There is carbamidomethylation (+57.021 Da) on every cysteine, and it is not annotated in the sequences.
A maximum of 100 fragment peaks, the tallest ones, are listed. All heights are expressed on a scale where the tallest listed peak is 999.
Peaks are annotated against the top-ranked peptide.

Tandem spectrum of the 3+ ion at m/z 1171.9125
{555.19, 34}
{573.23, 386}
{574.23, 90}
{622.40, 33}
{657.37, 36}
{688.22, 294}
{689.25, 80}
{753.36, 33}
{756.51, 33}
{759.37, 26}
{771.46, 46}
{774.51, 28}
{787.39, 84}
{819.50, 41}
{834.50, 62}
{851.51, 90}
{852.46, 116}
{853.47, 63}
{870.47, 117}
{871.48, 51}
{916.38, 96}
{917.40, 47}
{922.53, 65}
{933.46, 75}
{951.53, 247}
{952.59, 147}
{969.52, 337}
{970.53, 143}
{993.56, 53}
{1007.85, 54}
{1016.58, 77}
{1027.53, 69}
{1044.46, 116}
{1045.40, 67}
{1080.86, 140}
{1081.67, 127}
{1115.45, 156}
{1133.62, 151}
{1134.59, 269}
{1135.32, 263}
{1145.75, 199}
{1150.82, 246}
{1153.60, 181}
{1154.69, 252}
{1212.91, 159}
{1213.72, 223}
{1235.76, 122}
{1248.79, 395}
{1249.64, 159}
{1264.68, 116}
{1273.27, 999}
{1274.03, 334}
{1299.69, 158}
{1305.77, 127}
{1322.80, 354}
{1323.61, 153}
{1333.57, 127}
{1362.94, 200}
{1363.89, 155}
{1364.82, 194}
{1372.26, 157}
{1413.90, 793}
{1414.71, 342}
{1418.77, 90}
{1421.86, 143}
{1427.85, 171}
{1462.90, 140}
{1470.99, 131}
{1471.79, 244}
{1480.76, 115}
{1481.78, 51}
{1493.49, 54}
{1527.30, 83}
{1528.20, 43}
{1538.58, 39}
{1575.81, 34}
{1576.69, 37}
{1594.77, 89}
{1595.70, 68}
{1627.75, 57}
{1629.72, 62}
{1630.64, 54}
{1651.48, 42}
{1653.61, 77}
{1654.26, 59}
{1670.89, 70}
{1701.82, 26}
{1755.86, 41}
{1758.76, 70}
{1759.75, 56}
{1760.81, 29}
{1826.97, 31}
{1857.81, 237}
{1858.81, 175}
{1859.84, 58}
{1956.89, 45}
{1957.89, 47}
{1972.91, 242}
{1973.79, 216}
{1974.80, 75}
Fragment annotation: 573.23 y5 | 688.22 y6 | 787.39 y7 | 916.38 y8 | 1044.46 y9 | 1115.45 y10 | 1333.57 y12 | 759.37 y14++ | 1273.27 y24++ | 1322.80 y25++ | 1372.26 y26++ | 1421.86 y27++ | 771.46 b7 | 870.47 b8 | 969.52 b9 | 1153.60 b11 | 1594.77 b15 | 1134.59 b22++ | 1235.76 b24++ | 1299.69 b25++ | 1413.90 b27++ | 555.19 y5-H2O | 1629.72 y15-NH3 | 753.36 b7-H2O | 852.46 b8-H2O | 951.53 b9-H2O or y18-H2O++ | 574.23 y5 isotope | 689.25 y6 isotope | 871.48 b8 isotope | 917.40 y8 isotope | 970.53 b9 isotope | 1045.40 y9 isotope | 1595.70 b15 isotope | 1630.64 y15-NH3 isotope
Best match: QETISLVVVPSNVDIATTEALSMAQEVDPEGDR - 0.90
Formula: C148H245N39O57S; Share of listed intensity explained: 44%; Backbone bonds with an ion: 15 of 32; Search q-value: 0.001; Source protein: Interferon-induced GTP-binding protein Mx1 (MX1, P20591); Protein positions: 209-241; Species: Homo sapiens; Observed mass: 3512.716 Da

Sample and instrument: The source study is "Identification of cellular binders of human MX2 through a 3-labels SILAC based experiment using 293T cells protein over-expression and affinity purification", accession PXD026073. The sample under study is from Homo sapiens. Sample details: strain: 293T; material: cell lysate; extract: streptavidin affinity purification. The protease used was trypsin. Spectrometer: LTQ Orbitrap Velos. Fragment masses are of low resolution, good to about 0.5 m/z.